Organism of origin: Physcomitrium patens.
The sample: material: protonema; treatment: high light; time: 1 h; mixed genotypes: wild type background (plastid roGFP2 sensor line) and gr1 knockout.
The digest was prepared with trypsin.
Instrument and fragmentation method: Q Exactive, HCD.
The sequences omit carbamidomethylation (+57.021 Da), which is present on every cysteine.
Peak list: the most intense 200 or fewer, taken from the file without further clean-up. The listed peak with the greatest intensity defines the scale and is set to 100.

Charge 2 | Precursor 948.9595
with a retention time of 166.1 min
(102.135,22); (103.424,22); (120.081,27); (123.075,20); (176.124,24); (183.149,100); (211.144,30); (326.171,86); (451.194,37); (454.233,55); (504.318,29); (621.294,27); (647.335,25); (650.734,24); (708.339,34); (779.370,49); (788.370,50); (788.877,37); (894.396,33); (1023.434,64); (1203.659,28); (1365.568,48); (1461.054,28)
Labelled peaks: 451.194: y(3) +M[+15.9949]ER; 621.294: y(5) +GI; 708.339: y(6) +S; 779.370: y(7) +A; 894.396: y(8) +D; 1023.434: y(9) +E; 1365.568: y(12) +DQV; 788.370: y(14)²⁺ +PI; 647.335: b(6); 183.149: int. PI-CO; 211.144: int. PI; 326.171: int. PID; 788.877: y(14)²⁺ M+1
Peptide: [-17.0265]-QPIPIDQVEDASGIM[+15.9949]ER (almost certain)
Mods: cyclisation to pyroglutamate on the N-terminus and oxidation on M15
Calculated mass: 1895.8935 Da
Backbone bonds with an ion: 9 of 16
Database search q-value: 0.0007
Source protein: glutamate synthase (ferredoxin) (LOC112286024, A0A7I4EPB0)
Neutral mass: 1895.904 Da
Order taken from the database: Q1-I3, P4-I5, Q7-V8, G13-I14, M15-R17